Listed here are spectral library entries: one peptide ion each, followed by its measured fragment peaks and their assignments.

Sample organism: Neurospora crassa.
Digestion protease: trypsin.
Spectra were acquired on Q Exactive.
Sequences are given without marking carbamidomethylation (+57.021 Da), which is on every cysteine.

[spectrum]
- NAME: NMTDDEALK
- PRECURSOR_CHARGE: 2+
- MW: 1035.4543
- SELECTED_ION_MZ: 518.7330
m/z;int;ion
101.071;0.099;
102.055;0.097;immonium E
104.053;0.234;immonium M
110.072;0.671;
120.081;0.301;
125.071;0.097;
129.102;0.541;y1-H2O
130.086;0.260;y1-NH3
133.043;0.073;
136.076;1.000;
147.113;0.381;y1
153.066;0.171;
158.092;0.086;
159.059;0.062;
170.092;0.645;
171.113;0.074;
175.119;0.337;
199.107;0.071;
199.181;0.095;
201.068;0.064;
215.139;0.129;
218.096;0.280;a2
226.082;0.073;
226.118;0.076;
229.064;0.077;b2-NH3
244.165;0.060;
246.090;0.070;b2
259.141;0.060;
260.196;0.199;y2
276.166;0.175;
313.085;0.073;
316.113;0.136;internal-DEA
318.191;0.152;
319.171;0.059;
327.165;0.070;
331.234;0.109;y3
332.109;0.074;internal-TDD
332.188;0.224;
336.686;0.105;
342.687;0.117;
345.218;0.105;
396.709;0.190;
427.240;0.091;
431.138;0.091;internal-DDEA
442.265;0.066;y4-H2O
453.730;0.160;
460.275;0.092;y4
474.267;0.094;
498.315;0.278;
522.266;0.106;
526.310;0.373;
531.249;0.071;
532.189;0.097;
575.310;0.229;
587.315;0.079;
602.285;0.077;
635.372;0.088;
663.368;0.089;
666.287;0.059;
672.368;0.383;
673.381;0.121;
684.370;0.124;
690.330;0.157;y6
791.376;0.339;y7
Conf.: confident

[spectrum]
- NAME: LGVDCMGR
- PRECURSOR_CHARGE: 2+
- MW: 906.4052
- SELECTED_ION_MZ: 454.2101
m/z;int;ion
101.071;0.054;
110.072;0.770;
112.087;0.052;immonium R-NH3
120.081;0.496;
129.066;0.057;
129.102;0.899;
130.086;0.387;
133.061;0.796;
136.076;0.976;
141.102;0.154;
143.118;0.138;a2
147.113;0.389;
157.097;0.131;
158.092;0.198;y1-NH3
159.077;0.049;
167.081;0.062;
169.097;0.136;
171.113;0.322;b2
173.129;0.058;
175.119;0.765;y1
184.073;0.256;
184.107;0.055;
185.164;0.069;
195.090;0.052;
200.139;0.060;
212.102;0.290;
218.150;0.146;
232.140;0.131;y2
246.155;0.121;
249.089;0.115;
249.159;0.355;
257.139;0.123;
276.064;0.154;
285.134;0.138;
290.113;0.053;
303.180;0.098;
311.171;0.156;
319.196;0.140;
336.147;0.065;
346.155;0.064;y3-NH3
356.203;0.068;
359.241;0.216;
363.180;0.157;y3
416.262;0.195;
418.264;0.066;
427.276;0.265;
490.272;0.053;
506.182;0.055;y4-NH3
522.303;0.162;
523.212;0.683;y4
523.299;0.058;
529.346;0.123;
550.232;0.108;
623.348;0.155;
629.364;0.270;
630.352;0.058;
638.238;0.881;y5
658.389;0.189;
694.385;0.061;
697.302;0.173;
737.306;0.242;y6
769.411;0.066;
794.326;1.000;y7
796.322;0.131;
Conf.: confident

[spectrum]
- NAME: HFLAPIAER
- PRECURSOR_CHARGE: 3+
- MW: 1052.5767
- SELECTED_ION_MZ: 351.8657
m/z;int;ion
101.071;0.036;
102.055;0.035;immonium E
104.053;0.035;
110.072;0.486;immonium H
112.087;0.045;immonium R-NH3
115.087;0.043;
116.071;0.079;
120.081;0.246;immonium F
127.087;0.140;
129.102;1.000;
130.065;0.047;
130.086;0.204;
131.118;0.050;
136.076;0.067;
141.102;0.042;
143.118;0.045;
147.113;0.320;
155.081;0.060;
157.097;0.085;
157.133;0.077;
158.092;0.092;y1-NH3
159.091;0.047;
173.092;0.062;internal-AE-CO
173.129;0.048;
175.089;0.044;
175.119;0.510;y1
183.113;0.041;
183.149;0.179;internal-PI-CO
196.144;0.070;
197.128;0.079;
199.181;0.069;
201.087;0.050;internal-AE
201.123;0.044;
204.134;0.042;
211.144;0.036;internal-PI
234.145;0.074;
242.149;0.041;
257.139;0.143;a2
260.197;0.173;
285.134;0.283;b2
288.202;0.123;
294.671;0.037;
304.159;0.049;y2
340.159;0.047;
347.229;0.090;
375.198;0.460;y3
380.208;0.320;b3-H2O
395.201;0.037;
398.218;0.184;b3
403.230;0.037;
430.302;0.078;
441.259;0.038;a4
460.312;0.064;
469.255;0.460;b4
488.283;0.175;y4
491.282;0.056;
501.340;0.053;
516.311;0.040;
517.316;0.042;
545.329;0.199;
571.337;0.055;
585.333;0.059;y5
588.339;0.038;
671.444;0.088;
Conf.: confident

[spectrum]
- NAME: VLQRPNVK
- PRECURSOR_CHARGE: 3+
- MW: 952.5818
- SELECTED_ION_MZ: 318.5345
m/z;int;ion
100.219;0.031;
101.071;0.054;immonium Q
110.071;0.124;
112.087;0.050;immonium R-NH3
120.081;0.293;
122.248;0.035;
129.102;1.000;y1-H2O
129.869;0.030;
130.086;0.672;y1-NH3
131.118;0.047;
136.076;0.045;
147.113;0.447;y1
175.119;0.051;
185.164;0.539;a2
186.092;0.037;
201.123;0.042;
212.102;0.156;
230.129;0.043;
231.112;0.215;
242.151;0.043;
246.181;0.074;y2
268.140;0.221;
275.207;0.043;
285.166;0.155;
295.561;0.031;
311.173;0.044;internal-PNV
329.702;0.054;
352.403;0.034;
362.713;0.061;y6-NH3++
363.209;0.044;
371.223;0.113;y6++
398.249;0.128;internal-LQR
409.229;0.136;
427.765;0.236;y7++
457.277;0.069;y4
468.266;0.123;
479.236;0.193;
496.260;0.385;internal-QRPN
550.311;0.054;
561.275;0.034;
567.336;0.342;
595.330;0.046;
609.346;0.419;
610.340;0.162;
612.357;0.033;
613.368;0.072;
680.420;0.405;a6
708.416;0.052;b6
726.419;0.044;
741.431;0.120;y6
764.771;0.040;
Conf.: confident